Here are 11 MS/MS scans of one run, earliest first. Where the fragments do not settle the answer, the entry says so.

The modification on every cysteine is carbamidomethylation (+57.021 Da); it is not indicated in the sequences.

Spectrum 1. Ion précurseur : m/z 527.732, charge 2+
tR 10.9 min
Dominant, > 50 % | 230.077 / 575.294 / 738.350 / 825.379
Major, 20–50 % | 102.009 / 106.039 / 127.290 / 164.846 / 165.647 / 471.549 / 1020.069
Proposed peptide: NDSYSNQAR
How sure: high, 90%
Alternative assignments: none close
Mods: none | Calculated monoisotopic mass: 1053.4476 Da | Intensity explained: 62% | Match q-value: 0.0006 | Taxon: Vibrio cholerae
What each peak is:
575.29,y5
738.35,y6
825.38,y7
230.08,b2

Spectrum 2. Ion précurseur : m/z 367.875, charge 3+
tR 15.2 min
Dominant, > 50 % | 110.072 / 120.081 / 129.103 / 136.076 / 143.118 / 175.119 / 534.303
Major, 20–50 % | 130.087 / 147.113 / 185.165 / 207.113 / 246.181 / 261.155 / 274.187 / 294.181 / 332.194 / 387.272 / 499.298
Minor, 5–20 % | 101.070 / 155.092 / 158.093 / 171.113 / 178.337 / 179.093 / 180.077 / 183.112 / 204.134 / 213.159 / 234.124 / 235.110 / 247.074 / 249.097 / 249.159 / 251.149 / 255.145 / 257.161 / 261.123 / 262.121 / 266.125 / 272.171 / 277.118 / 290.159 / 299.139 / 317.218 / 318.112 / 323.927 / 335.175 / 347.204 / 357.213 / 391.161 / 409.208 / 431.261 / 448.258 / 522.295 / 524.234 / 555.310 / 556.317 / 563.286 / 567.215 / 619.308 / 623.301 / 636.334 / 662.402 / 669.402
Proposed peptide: IYYKPYVR
How sure: very high, 98%
Alternative assignments: none close
Mods: none | Calculated monoisotopic mass: 1100.6019 Da | Intensity explained: 23% | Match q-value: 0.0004 | Taxon: Vibrio cholerae
What each peak is:
175.12,y1
274.19,y2
534.30,y4
662.40,y5
158.09,y1-17
257.16,y2-17
249.16,a2
136.08,imm. Y
Probable co-eluting peptide: KPDITLVAGGK, 3+, precursor 366.89. Ions: y1 147.11, y2 204.13, y3 261.16, y4 332.19, y5 431.26, b5 555.31

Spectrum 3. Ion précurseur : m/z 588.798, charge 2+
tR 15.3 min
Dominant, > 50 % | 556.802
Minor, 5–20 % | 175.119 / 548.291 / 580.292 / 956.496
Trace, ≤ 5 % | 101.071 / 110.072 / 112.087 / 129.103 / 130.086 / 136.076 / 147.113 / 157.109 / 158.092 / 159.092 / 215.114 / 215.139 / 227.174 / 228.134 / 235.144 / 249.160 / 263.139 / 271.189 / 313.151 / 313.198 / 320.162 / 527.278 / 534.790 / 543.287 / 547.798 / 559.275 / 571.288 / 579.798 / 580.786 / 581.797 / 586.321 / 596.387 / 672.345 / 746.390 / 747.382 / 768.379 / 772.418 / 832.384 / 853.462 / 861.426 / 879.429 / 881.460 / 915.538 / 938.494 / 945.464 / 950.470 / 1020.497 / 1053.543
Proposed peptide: RPSM(+15.99)TGWIGR
How sure: high, 90%
Alternative assignments: none close
Mods: oxidation on M4 | Calculated monoisotopic mass: 1175.5870 Da | Intensity explained: 63% | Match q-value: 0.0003 | Taxon: Vibrio cholerae
What each peak is:
175.12,y1
1020.50,y9
832.38,b7
945.46,b8
157.11,y1-18
158.09,y1-17
215.11,y2-17
571.29,y5-17
672.35,y6-17
956.50,y9-64
768.38,b7-64
881.46,b8-64
313.20,a3
556.80,parent-64^2
579.80,parent-18^2
580.29,parent-17^2
112.09,imm. R-17
159.09,imm. W

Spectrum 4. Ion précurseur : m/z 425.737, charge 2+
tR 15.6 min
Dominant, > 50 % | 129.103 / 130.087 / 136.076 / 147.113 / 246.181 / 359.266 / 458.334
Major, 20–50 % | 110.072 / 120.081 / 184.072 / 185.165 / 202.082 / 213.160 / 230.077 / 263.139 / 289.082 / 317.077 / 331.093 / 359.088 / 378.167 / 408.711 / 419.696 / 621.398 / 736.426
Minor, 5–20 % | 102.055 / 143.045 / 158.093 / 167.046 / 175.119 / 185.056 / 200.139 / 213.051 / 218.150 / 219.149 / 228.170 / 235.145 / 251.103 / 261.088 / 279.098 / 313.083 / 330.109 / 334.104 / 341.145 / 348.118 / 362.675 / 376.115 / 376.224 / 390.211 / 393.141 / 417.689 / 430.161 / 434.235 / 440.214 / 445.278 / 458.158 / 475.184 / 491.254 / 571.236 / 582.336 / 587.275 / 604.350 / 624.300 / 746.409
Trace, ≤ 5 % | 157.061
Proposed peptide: NDYVIVK
How sure: very high, 99%
Alternative assignments: none close
Mods: none | Calculated monoisotopic mass: 849.4596 Da | Intensity explained: 63% | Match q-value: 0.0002 | Taxon: Vibrio cholerae
What each peak is:
147.11,y1
246.18,y2
359.27,y3
458.33,y4
621.40,y5
736.43,y6
230.08,b2
393.14,b3
129.10,y1-18
130.09,y1-17
228.17,y2-18
213.05,b2-17
376.12,b3-17
475.18,b4-17
202.08,a2
185.17,int. VI-28
213.16,int. VI
235.15,int. YV-28
251.10,int. DY-28
263.14,int. YV
279.10,int. DY
376.22,int. YVI
378.17,int. DYV
491.25,int. DYVI
136.08,imm. Y

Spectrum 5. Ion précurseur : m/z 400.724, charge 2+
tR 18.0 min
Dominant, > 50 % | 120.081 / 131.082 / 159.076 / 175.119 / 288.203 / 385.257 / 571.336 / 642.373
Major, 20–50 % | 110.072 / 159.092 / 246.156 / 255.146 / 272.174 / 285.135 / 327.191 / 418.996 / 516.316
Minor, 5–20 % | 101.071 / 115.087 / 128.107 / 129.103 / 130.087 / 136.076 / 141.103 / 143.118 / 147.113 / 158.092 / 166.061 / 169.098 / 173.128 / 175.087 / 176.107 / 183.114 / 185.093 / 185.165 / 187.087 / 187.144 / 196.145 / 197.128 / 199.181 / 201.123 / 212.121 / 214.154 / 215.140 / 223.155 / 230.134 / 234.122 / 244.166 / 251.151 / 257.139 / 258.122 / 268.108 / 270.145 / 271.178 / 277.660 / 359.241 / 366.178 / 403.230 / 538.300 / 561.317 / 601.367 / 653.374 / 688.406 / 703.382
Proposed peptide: SAAWLPR
How sure: very high, 99%
Alternative assignments: none close
Mods: none | Calculated monoisotopic mass: 799.4341 Da | Intensity explained: 42% | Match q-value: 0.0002 | Taxon: Vibrio cholerae
What each peak is:
175.12,y1
272.17,y2
385.26,y3
571.34,y4
642.37,y5
159.08,b2
158.09,y1-17
255.15,y2-17
277.66,y4-17^2
131.08,a2
258.12,int. AW
159.09,imm. W

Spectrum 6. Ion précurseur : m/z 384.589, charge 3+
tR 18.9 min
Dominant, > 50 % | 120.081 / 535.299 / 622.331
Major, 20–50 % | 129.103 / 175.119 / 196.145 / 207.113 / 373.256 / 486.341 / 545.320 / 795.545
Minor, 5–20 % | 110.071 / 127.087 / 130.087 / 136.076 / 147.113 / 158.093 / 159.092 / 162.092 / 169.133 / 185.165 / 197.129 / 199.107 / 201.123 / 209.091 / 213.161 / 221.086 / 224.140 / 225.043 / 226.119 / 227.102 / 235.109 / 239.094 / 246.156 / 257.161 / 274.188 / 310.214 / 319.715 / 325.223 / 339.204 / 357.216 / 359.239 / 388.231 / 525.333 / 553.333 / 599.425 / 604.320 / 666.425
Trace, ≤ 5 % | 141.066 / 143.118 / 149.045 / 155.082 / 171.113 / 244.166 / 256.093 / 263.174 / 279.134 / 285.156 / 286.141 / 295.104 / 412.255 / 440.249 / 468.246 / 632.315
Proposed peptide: IDKPVILVVR
How sure: very high, 99%
Alternative assignments: none close
Mods: none | Calculated monoisotopic mass: 1150.7438 Da | Intensity explained: 28% | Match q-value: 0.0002 | Taxon: Vibrio cholerae
What each peak is:
175.12,y1
274.19,y2
373.26,y3
486.34,y4
599.43,y5
795.55,y7
357.22,b3
553.33,b5
666.43,b6
158.09,y1-17
257.16,y2-17
339.20,b3-18
201.12,a2
310.21,int. PVI
325.22,int. KPV
440.25,int. DKPV

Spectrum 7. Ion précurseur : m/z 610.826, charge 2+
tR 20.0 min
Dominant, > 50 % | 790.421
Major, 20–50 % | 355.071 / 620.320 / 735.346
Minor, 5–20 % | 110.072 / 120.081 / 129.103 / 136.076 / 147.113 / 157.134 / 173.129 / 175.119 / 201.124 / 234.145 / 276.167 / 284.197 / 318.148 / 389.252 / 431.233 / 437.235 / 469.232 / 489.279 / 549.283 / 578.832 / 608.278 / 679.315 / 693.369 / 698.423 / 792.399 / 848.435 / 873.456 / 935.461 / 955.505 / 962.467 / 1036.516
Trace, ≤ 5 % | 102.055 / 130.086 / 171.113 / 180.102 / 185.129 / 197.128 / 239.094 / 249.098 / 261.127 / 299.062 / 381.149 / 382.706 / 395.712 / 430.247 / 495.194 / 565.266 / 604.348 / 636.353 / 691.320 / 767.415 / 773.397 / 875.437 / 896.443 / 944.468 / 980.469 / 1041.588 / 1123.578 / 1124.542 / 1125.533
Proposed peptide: LGIM(+15.99)PGFGGTVR
How sure: very high, 99%
Alternative assignments: none close
Mods: oxidation on M4 | Calculated monoisotopic mass: 1219.6383 Da | Intensity explained: 38% | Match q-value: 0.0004 | Taxon: Vibrio cholerae
What each peak is:
175.12,y1
489.28,y5
636.35,y6
693.37,y7
790.42,y8
395.71,y8^2
469.23,y9^2
171.11,b2
284.20,b3
431.23,b4
773.40,y8-17
873.46,y9-64
437.24,y9-64^2
578.83,parent-64^2
318.15,int. GIM(+15.99)
120.08,imm. F
Probable co-eluting peptide: ALGGHENLTSIDACITR, 3+, precursor 609.97. Ions: b2 185.13, y2 276.17, y3 389.25, y4 549.28, y5 620.32, b7 679.32, y6 735.35, b8 792.40, y7 848.44, y8 935.46, y9 1036.52

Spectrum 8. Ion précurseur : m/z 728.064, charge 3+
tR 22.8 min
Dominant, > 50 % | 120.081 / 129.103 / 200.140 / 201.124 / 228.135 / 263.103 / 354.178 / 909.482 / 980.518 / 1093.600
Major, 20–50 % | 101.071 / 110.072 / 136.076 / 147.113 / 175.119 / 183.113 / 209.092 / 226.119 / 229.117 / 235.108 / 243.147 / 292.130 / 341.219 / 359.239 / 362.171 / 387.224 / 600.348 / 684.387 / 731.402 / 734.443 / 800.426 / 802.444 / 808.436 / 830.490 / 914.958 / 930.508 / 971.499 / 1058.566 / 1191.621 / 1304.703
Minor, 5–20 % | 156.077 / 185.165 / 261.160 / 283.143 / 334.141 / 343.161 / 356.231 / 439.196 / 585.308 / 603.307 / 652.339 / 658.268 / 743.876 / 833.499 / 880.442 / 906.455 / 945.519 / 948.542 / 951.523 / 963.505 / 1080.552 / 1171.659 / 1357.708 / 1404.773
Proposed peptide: NLLFYQVINEDVGTTTVKK
How sure: high, 90%
Alternative assignments: none close
Mods: none | Calculated monoisotopic mass: 2181.1681 Da | Intensity explained: 28% | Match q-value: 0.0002 | Taxon: Vibrio cholerae
What each peak is:
147.11,y1
734.44,y7
948.54,y9
1191.62,y11
1304.70,y12
228.14,b2
341.22,b3
129.10,y1-18
200.14,a2
439.20,int. FYQ
101.07,imm. Q
120.08,imm. F
136.08,imm. Y

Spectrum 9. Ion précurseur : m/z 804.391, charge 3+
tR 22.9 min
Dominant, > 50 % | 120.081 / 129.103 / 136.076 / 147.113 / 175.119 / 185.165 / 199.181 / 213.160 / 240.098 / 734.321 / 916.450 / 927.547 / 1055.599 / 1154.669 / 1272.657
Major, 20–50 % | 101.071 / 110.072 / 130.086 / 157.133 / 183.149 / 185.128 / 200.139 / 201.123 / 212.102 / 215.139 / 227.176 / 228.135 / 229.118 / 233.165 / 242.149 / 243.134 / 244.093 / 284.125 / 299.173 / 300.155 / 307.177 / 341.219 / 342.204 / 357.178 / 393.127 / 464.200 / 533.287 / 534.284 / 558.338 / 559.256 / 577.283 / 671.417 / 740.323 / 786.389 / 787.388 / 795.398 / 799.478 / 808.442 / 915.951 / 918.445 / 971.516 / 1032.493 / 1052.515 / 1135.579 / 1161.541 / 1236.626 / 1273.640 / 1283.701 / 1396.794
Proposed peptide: FIESQVYQGVVENLACEQAAR
How sure: high, 90%
Alternative assignments: none close
Mods: only the fixed ones | Calculated monoisotopic mass: 2410.1587 Da | Intensity explained: 19% | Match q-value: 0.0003 | Taxon: Vibrio cholerae
What each peak is:
175.12,y1
734.32,y6
918.45,y8
1032.49,y9
1161.54,y10
1052.52,b9
233.17,a2
101.07,imm. Q
120.08,imm. F
136.08,imm. Y

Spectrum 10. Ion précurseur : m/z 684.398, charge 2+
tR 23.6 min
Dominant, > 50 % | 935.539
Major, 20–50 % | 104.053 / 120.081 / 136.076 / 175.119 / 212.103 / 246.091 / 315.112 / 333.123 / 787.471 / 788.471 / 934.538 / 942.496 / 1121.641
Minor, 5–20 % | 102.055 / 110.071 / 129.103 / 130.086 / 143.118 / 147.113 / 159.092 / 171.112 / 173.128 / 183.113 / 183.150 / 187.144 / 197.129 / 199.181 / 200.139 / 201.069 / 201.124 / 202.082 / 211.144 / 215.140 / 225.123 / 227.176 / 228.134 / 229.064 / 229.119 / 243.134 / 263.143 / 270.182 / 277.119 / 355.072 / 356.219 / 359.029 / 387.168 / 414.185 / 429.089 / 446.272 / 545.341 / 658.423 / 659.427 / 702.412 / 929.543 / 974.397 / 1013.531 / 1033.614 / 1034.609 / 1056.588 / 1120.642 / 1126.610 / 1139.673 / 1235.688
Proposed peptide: DLPINLLVVESR
How sure: moderate, 70%
Alternative assignments: none close
What each peak is:
175.12,y1
702.41,y6
929.54,y8
1139.67,y10
229.12,b2
201.12,a2
102.06,imm. E
Probable co-eluting peptide: MNSVFEIVSLAR, 2+, precursor 683.36. Ions: b2 246.09, b3 333.12, y4 446.27, y5 545.34, y6 658.42, y7 787.47, y8 934.54, y10 1120.64

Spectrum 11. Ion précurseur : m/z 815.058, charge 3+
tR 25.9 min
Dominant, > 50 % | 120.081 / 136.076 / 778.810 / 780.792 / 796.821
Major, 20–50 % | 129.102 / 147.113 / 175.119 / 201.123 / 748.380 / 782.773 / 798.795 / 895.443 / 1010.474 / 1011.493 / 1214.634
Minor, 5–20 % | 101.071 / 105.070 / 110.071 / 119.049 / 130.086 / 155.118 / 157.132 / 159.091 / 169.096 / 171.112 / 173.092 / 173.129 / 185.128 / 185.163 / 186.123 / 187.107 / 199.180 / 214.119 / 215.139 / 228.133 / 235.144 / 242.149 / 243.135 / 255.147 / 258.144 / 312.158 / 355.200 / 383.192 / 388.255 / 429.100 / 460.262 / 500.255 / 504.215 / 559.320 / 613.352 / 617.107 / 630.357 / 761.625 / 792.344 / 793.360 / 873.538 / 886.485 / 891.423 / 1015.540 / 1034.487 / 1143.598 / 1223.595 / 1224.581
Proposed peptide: VSYGDAQAVETVNVDFGSTDLQK
How sure: high, 90%
Alternative assignments: none close
Mods: none | Calculated monoisotopic mass: 2442.1551 Da | Intensity explained: 34% | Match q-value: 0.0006 | Taxon: Vibrio cholerae
What each peak is:
147.11,y1
388.26,y3
748.38,y7
895.44,y8
1010.47,y9
1223.60,y11
187.11,b2
792.34,b8
891.42,b9
129.10,y1-18
130.09,y1-17
258.14,y2-17
243.14,y4-18^2
169.10,b2-18
504.22,b5-18
101.07,imm. Q
120.08,imm. F
136.08,imm. Y

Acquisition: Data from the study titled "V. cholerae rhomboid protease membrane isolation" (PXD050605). organism=Vibrio cholerae O1 biovar El Tor str. N16961. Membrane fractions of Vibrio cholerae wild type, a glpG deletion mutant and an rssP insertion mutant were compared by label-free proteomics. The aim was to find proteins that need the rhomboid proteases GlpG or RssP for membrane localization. Experimental condition: strain: N16961; material: membrane fraction; fraction: gel band 10. Cleavage enzyme: trypsin. The experiment used Orbitrap Fusion Lumos as its mass spectrometer.